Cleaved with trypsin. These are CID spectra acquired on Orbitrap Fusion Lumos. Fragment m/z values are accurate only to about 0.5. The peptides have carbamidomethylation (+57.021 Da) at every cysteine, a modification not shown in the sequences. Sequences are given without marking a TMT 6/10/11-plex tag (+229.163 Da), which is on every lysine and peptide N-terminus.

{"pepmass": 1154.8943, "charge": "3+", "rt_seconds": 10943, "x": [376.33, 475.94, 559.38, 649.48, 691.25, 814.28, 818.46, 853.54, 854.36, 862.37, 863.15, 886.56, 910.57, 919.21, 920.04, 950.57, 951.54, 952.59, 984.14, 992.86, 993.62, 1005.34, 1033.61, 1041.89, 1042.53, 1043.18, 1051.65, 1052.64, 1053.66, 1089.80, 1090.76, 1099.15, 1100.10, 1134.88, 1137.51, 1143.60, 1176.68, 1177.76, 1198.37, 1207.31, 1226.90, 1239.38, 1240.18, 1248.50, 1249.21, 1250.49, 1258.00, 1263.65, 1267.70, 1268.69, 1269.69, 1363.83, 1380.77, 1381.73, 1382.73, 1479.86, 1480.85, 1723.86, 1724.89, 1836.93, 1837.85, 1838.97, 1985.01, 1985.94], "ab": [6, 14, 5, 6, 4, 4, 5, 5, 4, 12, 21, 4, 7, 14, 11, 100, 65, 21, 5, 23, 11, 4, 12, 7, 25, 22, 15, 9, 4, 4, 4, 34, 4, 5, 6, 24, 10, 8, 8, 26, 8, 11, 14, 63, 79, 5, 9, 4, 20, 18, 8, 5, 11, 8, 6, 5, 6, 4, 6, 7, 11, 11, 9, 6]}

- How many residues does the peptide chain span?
  Its length is 29 residues.

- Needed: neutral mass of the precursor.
  Subtract 1.00728 from the m/z and multiply the result by 3: 3461.661 Da.

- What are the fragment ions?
  376.33 → y1 +K
649.48 → y4 +SAD
853.54 → y6 +GM(ox)
950.57 → y7 +P
475.94 → y7 2+
1051.65 → y8 +T
1267.70 → y10 +DT
1380.77 → y11 +I
691.25 → y11 2+
1479.86 → y12 +V
814.28 → y13 2+ +F
559.38 → b3 +ESL
818.46 → b6 +SGD
1176.68 → b10
1263.65 → b11 +S
1723.86 → b15
862.37 → b15 2+
1836.93 → b16 +L
919.21 → b16 2+
992.86 → b17 2+ +F
1363.83 → y11-NH3
1089.80 → b19-H2O 2+
1248.50 → b22-H2O 2+
951.54 → y7 isotope
1052.64 → y8 isotope
1177.76 → b10 isotope
1268.69 → y10 isotope
1381.73 → y11 isotope

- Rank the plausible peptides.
  ESLSGDTGSLSCDNALFVIDTTPGM(ox)SADK, high, 99%

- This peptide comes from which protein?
  Deoxynucleotidyltransferase terminal-interacting protein 2 (DNTTIP2, Q5QJE6), residues 473 to 501.

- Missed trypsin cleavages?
  Count: 0.

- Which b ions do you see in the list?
  b3, b6, b10, b11, b15, b16 and b17.